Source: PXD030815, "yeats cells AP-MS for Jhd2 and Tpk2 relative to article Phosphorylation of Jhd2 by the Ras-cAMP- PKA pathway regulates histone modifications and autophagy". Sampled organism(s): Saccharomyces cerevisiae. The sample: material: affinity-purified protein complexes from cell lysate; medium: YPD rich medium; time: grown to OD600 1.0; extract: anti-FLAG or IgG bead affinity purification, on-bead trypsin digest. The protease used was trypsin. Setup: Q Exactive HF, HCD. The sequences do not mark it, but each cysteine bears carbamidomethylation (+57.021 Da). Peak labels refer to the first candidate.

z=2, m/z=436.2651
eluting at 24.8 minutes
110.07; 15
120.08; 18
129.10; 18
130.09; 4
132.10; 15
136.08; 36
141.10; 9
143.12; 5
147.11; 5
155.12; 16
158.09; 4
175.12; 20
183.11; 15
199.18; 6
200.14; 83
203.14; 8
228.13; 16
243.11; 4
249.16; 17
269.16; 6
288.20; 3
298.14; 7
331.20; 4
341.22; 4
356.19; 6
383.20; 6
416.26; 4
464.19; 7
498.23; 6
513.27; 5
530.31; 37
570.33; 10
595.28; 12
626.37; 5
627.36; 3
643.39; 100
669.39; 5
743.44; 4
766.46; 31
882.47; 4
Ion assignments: y1 = 132.10 | y2 = 203.14 | b5 = 570.33 | b6 = 669.39
Proposed sequence: KNVEVVAL
Chance of being right: 80%
Precursor neutral mass: 870.516 Da